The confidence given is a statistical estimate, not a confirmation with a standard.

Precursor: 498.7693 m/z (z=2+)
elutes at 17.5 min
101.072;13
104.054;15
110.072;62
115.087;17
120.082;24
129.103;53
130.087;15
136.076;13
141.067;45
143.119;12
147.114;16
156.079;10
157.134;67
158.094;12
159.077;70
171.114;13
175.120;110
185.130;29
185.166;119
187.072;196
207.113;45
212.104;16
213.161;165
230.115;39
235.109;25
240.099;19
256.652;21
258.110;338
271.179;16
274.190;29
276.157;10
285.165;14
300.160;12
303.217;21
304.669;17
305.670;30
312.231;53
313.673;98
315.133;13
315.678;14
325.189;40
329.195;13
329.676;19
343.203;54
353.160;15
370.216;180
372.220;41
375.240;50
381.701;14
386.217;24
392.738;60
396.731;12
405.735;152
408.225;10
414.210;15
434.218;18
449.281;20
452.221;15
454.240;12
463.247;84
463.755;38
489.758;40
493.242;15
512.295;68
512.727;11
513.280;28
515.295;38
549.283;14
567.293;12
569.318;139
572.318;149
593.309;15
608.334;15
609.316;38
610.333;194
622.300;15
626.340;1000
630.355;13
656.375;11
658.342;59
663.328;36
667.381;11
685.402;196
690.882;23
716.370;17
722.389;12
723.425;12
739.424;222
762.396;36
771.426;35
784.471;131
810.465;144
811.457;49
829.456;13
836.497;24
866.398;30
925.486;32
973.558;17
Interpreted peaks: y(1) +R = 175.12, y(2) +V = 274.19, y(3) +T = 375.24, y(4) +H = 512.30, y(5) +G = 569.32, y(5)^2 = 285.17, y(6) +G = 626.34, y(6)^2 = 313.67, y(7) +L = 739.42, y(7)^2 = 370.22, y(8) +A = 810.47, y(8)^2 = 405.74, y(9) +D = 925.49, y(9)^2 = 463.25, b(2) +AD = 187.07, b(3) +A = 258.11, b(7) = 622.30, y(1)-NH3 = 158.09, y(5)-H2O^2 = 276.16, y(6)-H2O = 608.33, y(6)-NH3 = 609.32, y(6)-H2O^2 = 304.67, y(7)-NH3 = 722.39, y(8)-H2O^2 = 396.73, y(9)-H2O^2 = 454.24, b(3)-H2O = 240.10, a(2) = 159.08, a(3) = 230.12, prec-H2O^2 = 489.76, LG-CO internal = 143.12, AL-CO internal = 157.13, LG internal = 171.11, AL internal = 185.13, GGHT internal = 353.16, immonium H = 110.07
Proposed peptide: ADALGGHTVR (confidence 99%)
Molecular formula: C41H69N15O14; Precursor error: +9.2 ppm; Intensity explained: 59%; Bonds covered: 9 of 9; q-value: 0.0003; Observed mass: 995.524 Da; Termini: one end was not made by the enzyme; Residues whose order the peaks leave open: none

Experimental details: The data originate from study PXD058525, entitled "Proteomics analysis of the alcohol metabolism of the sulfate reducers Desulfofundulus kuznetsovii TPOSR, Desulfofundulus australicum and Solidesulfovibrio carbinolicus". The sample: material: cells; genotype: wild type; treatment: electron donor: methanol; dose: 20 mM; medium: sulfate basal medium with cobalt and vitamin B12; time: mid-exponential phase. Enzyme: trypsin. Tandem mass spectra were obtained on Orbitrap Exploris 480 by means of HCD fragmentation.